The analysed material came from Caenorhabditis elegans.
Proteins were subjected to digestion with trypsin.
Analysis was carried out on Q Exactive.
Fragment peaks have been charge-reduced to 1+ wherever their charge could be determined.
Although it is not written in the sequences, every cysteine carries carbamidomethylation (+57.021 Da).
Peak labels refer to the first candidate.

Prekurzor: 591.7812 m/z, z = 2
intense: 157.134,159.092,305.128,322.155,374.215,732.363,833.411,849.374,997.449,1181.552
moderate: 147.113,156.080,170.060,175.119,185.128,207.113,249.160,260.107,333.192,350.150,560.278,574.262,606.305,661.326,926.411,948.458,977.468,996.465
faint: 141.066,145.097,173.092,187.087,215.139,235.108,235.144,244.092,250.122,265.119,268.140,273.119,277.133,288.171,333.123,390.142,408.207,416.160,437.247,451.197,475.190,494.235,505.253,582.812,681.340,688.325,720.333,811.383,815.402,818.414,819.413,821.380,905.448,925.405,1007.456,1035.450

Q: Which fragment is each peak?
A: 175.119 y1 +R, 374.215 y4 +AGA, 560.278 y6 +AD, 661.326 y7 +T, 732.363 y8 +A, 833.411 y9 +T, 996.465 y10 +Y, 350.150 b2 +WY, 451.197 b3 +T, 815.402 y9-H2O, 408.207 y9-H2O²⁺, 322.155 a2, 145.097 internal-TA-CO, 173.092 internal-TA, 244.092 internal-DAG, 265.119 internal-YT, 159.092 imm. W

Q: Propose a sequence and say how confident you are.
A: WYTATADAGAR - confident